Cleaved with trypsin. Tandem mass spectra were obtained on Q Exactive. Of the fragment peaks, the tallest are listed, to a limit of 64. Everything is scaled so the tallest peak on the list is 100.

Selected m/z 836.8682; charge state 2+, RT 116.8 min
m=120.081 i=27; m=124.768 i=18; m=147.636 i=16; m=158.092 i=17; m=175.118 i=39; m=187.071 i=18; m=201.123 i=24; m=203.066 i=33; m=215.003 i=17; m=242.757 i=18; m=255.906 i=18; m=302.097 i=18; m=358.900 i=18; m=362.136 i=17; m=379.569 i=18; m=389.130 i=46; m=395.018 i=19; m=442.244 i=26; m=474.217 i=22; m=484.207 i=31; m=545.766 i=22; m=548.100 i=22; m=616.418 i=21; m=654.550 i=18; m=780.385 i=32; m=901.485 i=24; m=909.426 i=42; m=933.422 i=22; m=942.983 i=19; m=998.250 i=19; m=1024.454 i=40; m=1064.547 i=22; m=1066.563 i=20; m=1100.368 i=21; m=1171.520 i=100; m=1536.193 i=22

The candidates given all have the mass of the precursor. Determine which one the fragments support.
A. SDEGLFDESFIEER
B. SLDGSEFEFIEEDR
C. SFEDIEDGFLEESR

Choice A, SDEGLFDESFIEER.

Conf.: firm
Assignments: y9 1171.520, b4 389.130, y7 909.426, y8 1024.454, y1 175.118, b2 203.066, y6 780.385, b5-H2O 484.207, imm. F 120.081, internal EG 187.071, internal DEG 302.097, y1-NH3 158.092